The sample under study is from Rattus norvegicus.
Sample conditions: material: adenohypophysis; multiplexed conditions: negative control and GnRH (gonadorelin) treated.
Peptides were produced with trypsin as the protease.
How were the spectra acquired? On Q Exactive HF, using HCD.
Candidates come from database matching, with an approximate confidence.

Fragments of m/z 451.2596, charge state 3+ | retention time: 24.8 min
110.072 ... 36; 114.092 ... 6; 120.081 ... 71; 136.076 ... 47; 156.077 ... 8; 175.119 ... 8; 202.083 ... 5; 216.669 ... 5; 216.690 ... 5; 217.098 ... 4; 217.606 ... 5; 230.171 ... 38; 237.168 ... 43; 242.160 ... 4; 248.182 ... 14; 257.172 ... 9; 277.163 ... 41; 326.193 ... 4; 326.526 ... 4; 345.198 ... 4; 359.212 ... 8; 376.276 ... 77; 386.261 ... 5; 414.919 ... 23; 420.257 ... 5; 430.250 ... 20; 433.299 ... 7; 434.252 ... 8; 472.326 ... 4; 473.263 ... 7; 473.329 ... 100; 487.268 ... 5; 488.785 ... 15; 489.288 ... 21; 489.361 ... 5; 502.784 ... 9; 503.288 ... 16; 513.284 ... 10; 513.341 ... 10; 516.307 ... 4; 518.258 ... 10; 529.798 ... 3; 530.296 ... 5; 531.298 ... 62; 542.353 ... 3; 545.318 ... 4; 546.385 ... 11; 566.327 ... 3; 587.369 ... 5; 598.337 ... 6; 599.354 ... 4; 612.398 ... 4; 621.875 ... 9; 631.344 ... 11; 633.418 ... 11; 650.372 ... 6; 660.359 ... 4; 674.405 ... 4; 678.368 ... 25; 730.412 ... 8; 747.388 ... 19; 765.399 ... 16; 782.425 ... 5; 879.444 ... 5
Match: [TMT6plex]-EATFSNPK[TMT6plex], probability 0.99
Mods: a TMT 6/10/11-plex tag on the N-terminus and a TMT 6/10/11-plex tag on K8
Molecular formula: C55[13C]8H100N12[15N]2O18
Mass error: +1.5 ppm
Matched intensity: 54%
Backbone bonds with an ion: 7 of 7
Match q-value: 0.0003
Observed mass: 1350.757 Da
Stretches of unproven order: none
Peak identities: 376.276 = y1+, 473.329 = y2+, 237.168 = y2++, 587.369 = y3+, 674.405 = y4+, 359.212 = b1+, 430.250 = b2+, 531.298 = b3+, 678.368 = b4+, 765.399 = b5+, 879.444 = b6+, 513.284 = b3-H2O+, 660.359 = b4-H2O+, 747.388 = b5-H2O+, 650.372 = a4+, 202.083 = SN internal, 120.081 = imm(F), 230.171 = cleaved tag